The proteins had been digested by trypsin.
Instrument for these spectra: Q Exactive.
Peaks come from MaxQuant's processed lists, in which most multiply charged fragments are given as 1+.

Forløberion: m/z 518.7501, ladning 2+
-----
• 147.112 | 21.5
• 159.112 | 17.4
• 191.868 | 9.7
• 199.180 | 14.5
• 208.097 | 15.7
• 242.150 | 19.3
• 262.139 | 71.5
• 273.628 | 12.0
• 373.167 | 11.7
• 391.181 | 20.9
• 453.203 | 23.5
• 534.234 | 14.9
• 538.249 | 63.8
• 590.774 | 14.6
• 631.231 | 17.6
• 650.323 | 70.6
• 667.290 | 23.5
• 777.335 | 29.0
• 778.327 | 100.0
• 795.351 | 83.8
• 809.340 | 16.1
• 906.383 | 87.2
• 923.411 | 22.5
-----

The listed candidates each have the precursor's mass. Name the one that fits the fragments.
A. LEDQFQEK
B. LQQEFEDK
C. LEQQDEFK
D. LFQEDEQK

B, that is, LQQEFEDK. The matched b and y ions number 2 for A, 8 for B, 3 for C and 2 for D.

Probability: 99%
Interpreted peaks: y1 147.112, b2 242.150, y2 262.139, y3-18 373.167, y3 391.181, y7-18^2 453.203, y4 538.249, y5 667.290, y6-18 777.335, y6-17 778.327, y6 795.351, y7-17 906.383, y7 923.411